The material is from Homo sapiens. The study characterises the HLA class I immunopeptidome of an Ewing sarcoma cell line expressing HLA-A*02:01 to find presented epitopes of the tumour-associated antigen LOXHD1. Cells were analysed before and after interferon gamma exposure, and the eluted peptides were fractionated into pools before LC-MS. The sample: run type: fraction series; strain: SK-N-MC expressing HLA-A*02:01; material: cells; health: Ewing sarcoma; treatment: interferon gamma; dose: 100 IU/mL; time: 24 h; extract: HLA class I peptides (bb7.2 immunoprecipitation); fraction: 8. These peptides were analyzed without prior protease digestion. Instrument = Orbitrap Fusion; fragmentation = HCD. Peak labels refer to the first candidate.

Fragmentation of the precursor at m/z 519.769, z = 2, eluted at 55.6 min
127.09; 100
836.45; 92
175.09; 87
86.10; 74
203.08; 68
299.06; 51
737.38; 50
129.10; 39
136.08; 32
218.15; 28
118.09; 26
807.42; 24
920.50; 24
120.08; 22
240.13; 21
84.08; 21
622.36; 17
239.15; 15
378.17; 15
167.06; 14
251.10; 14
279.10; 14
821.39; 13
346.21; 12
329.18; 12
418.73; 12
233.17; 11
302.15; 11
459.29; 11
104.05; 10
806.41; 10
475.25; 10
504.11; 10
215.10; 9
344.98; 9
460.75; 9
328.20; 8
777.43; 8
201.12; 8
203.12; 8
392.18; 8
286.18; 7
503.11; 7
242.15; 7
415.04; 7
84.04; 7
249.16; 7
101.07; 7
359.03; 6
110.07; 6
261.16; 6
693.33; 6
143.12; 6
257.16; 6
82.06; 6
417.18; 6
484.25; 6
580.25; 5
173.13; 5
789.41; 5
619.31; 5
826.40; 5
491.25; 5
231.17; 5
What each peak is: 84.04 is imm. Q-NH3, 84.08 is imm. K-NH3, 86.10 is imm. L/I, 101.07 is imm. Q, 104.05 is imm. M, 136.08 is imm. Y, 175.09 is a2, 201.12 is y2-NH3, 203.08 is b2, 215.10 is int. VD, 218.15 is y2, 242.15 is int. LQ, 251.10 is int. DY-CO, 257.16 is int. QK, 279.10 is int. DY, 302.15 is b3, 328.20 is y3-H2O, 329.18 is y3-NH3, 346.21 is y3, 378.17 is int. VDY, 392.18 is int. DYL, 417.18 is b4, 418.73 is y7++, 459.29 is y4, 475.25 is b8++, 484.25 is y8++, 491.25 is int. VDYL, 580.25 is b5, 622.36 is y5, 693.33 is b6, 737.38 is y6, 821.39 is b7, 836.45 is y7
Putative IDs:
- AMVDYLQKA: 0.99
Chemical formula: C46H75N11O14S | Theoretical neutral mass: 1037.5216 Da | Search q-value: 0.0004 | Measured neutral mass: 1037.523 Da